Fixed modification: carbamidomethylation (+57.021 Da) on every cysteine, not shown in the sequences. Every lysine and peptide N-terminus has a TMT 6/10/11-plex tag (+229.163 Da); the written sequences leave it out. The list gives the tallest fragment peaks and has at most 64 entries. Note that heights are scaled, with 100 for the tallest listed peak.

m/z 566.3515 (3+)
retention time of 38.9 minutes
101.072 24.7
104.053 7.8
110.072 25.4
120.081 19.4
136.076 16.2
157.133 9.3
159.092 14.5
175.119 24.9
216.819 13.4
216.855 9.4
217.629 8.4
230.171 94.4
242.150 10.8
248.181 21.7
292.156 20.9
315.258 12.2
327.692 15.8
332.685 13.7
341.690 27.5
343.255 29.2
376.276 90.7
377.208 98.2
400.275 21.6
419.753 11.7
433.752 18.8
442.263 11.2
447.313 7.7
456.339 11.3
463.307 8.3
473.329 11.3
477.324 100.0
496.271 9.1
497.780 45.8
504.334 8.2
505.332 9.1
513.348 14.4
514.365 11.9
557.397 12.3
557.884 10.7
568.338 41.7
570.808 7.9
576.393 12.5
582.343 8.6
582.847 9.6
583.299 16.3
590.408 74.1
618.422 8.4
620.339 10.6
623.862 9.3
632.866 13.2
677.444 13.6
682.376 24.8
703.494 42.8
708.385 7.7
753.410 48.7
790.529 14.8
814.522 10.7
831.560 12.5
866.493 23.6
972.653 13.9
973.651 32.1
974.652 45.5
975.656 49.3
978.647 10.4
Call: EHSVAIQLLTK
Assignment confidence: 0.99
Competing matches: -
Modifications: only the fixed ones | Calculated mass: 1696.0289 Da | Error: +2.2 ppm | Cleavages seen: 9 of 10 | Precursor neutral mass: 1696.033 Da
Peaks accounted for: imm(Q) (101.07), imm(H) (110.07), intact tag (230.17), internal-IQ (242.15), b3++ (292.16), b4-H2O++ (332.69), b4++ (341.69), y1 (376.28), b5++ (377.21), b6++ (433.75), y2 (477.32), b2 (496.27), b7++ (497.78), b3 (583.30), y3 (590.41), b4 (682.38), y4 (703.49), b5 (753.41), y5-NH3 (814.52), y5 (831.56), b6 (866.49)

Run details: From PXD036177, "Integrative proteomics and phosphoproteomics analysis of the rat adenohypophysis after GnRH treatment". organism=Rattus norvegicus. The sample: material: adenohypophysis; multiplexed conditions: negative control and GnRH (gonadorelin) treated. Enzyme: trypsin. Run on Q Exactive HF, fragmented with HCD.